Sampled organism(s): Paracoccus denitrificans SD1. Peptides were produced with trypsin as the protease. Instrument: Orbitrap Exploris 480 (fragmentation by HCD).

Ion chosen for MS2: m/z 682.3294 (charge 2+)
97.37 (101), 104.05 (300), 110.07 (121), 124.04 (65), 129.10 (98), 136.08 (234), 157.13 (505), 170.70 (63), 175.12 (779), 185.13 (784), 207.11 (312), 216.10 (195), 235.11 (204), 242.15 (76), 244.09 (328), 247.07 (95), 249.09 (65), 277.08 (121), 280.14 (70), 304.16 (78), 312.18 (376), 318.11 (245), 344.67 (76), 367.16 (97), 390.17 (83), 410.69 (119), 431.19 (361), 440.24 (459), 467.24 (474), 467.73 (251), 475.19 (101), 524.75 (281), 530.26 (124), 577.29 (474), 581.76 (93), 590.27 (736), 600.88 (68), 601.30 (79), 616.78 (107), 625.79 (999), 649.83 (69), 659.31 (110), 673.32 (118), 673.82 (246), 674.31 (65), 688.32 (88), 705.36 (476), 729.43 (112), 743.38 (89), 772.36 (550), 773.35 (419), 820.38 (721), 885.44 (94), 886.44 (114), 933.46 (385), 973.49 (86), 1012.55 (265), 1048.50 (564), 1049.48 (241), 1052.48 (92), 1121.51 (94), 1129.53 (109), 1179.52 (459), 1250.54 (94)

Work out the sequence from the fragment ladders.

Given a precursor m/z of 682.3294 and a charge of 2+, the neutral mass equals 1362.644 Da.

Reading the y ions from the C-terminus, with water plus a proton (19.018) as the start:
y1 175.12: +156.10 = R
y2 312.18: +137.06 = H
y3 440.24: +128.06 = Q
y4 577.29: +137.05 = H
y5 705.36: +128.07 = Q
y6 820.38: +115.02 = D
y7 933.46: +113.08 = L/I
y8 1048.50: +115.04 = D
y9 1179.52: +131.02 = M
From the final y ion to the whole peptide (MH+): 184.13 = possibly A + L/I (order not shown)

Reading the b ions from the N-terminus, with a proton (1.007) as the start:
b2 185.13: +184.12 = possibly A + L/I (order not shown)
b4 431.19: +246.06 = possibly D + M (order not shown)
b6 659.31: +228.12 = possibly D + L/I, or E + V (order not shown)
b 1052.48: +393.17 = an unread stretch
Gap between the last b ion and the whole peptide (MH+, less water): 293.16 = possibly H + R (order not shown)

What the steps support is <gap 184.12>MDLDQHQHR; they leave the rest open. L is written for L/I.

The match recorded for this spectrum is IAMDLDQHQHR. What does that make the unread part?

IA accounts for the 184.12 gap (calc. 184.121).
The peptide's calculated mass is 1362.646 Da.

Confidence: confident
Marked peaks: 175.12: y1, 312.18: y2, 440.24: y3, 577.29: y4, 705.36: y5, 820.38: y6, 410.69: y6++, 933.46: y7, 467.24: y7++, 1048.50: y8, 524.75: y8++, 1179.52: y9, 590.27: y9++, 625.79: y10++, 185.13: b2, 431.19: b4, 659.31: b6, 1052.48: b9, 688.32: y5-NH3, 344.67: y5-NH3++, 581.76: y9-NH3++, 616.78: y10-H2O++, 157.13: a2, 673.32: precursor-H2O++, 673.82: precursor-NH3++, 216.10: internal-DQ-CO, 244.09: internal-DQ, 247.07: internal-MD, 318.11: internal-AMD, 475.19: internal-MDLD, 104.05: imm. M, 110.07: imm. H